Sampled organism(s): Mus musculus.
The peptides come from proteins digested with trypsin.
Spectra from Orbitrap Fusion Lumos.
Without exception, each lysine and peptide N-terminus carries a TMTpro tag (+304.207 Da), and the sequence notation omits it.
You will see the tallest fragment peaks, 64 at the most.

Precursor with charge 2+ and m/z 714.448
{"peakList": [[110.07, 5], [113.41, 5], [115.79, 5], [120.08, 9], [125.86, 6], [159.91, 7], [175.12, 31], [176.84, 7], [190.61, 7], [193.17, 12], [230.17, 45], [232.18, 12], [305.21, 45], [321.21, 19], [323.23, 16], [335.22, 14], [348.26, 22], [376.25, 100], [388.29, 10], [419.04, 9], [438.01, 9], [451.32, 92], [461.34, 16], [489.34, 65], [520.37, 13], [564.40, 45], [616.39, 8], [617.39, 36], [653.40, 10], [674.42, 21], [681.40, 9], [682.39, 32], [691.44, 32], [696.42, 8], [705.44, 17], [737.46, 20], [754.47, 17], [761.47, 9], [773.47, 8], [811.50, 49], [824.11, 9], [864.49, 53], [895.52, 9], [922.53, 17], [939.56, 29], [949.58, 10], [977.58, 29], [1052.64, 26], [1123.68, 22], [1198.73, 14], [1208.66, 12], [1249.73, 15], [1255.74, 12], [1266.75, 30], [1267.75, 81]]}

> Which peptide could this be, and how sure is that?
AIQGW[Trp->Kynurenin]LK (strong)

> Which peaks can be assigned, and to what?
b1	376.25
y1	451.32
b2	489.34
b5	864.49
y4	811.50
intact tag	305.21
y2	564.40
b3	617.39
y5	939.56
b6	977.58
y6	1052.64
a1	348.26
b4	674.42
y3-NH3	737.46
y3	754.47
parent-H2O++	705.44
y5-NH3	922.53
a2	461.34
a6	949.58